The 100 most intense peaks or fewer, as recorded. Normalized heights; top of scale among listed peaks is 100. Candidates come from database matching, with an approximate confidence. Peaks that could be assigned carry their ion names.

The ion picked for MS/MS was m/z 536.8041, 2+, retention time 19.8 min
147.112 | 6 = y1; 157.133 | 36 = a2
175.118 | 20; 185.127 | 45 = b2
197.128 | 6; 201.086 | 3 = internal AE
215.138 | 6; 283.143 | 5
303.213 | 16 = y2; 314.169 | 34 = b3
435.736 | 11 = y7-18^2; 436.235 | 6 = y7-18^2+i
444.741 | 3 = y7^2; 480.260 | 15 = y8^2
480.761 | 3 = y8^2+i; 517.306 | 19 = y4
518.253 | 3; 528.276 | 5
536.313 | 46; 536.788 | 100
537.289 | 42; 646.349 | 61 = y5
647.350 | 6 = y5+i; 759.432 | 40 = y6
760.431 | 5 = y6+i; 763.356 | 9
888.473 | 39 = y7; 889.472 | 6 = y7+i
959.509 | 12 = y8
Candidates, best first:
  LAEIEVDRK (99%)
Modified residues: none
Mass error: +1.1 ppm
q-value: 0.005
Order not fixed by the main ion series: V6-D7

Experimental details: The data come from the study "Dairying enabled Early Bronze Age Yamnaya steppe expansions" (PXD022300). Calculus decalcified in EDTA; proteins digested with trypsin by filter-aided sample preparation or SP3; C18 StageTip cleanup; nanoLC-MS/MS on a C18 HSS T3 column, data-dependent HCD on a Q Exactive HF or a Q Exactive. Conditions of this sample: organism: Homo sapiens; material: dental calculus (ancient). Proteins were subjected to digestion with trypsin. For these measurements the instrument was Q Exactive HF.